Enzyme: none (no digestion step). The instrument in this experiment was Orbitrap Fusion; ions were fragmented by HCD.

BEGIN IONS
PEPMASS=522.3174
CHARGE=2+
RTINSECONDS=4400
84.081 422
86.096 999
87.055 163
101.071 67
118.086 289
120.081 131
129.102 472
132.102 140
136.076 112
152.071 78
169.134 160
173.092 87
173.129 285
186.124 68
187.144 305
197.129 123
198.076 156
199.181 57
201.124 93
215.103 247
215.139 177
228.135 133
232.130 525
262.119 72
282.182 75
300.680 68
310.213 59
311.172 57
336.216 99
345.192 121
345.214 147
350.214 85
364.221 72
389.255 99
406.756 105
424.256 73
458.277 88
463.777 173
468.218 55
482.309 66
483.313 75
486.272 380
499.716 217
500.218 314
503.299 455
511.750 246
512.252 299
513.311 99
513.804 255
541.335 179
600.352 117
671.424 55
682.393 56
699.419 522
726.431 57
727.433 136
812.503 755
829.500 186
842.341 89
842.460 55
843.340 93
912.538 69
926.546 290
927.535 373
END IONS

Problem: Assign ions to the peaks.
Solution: y1 118.09, y2 232.13, y3 345.21, y5 541.34, b3 389.26, b4 503.30, b5 600.35, b5(2+) 300.68, b6 699.42, b6(2+) 350.21, b7 812.50, b7(2+) 406.76, b8 926.55, b8(2+) 463.78, y2-NH3 215.10, b4-NH3 486.27, b6-NH3 682.39, a6 671.42, prec-H2O(2+) 513.31, prec-NH3(2+) 513.80, PV-CO internal 169.13, PV internal 197.13, LN internal 228.14, FN internal 262.12, PVL internal 310.21, NPV internal 311.17, NPVL internal 424.26, immonium K-NH3 84.08, immonium L/I 86.10, immonium N 87.06, immonium F 120.08

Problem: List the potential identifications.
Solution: KIFNPVLNV (99%)

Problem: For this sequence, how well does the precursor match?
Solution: The error is +2.6 ppm relative to the theoretical m/z of 522.3160.

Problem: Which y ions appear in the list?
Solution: y1, y2, y3 and y5.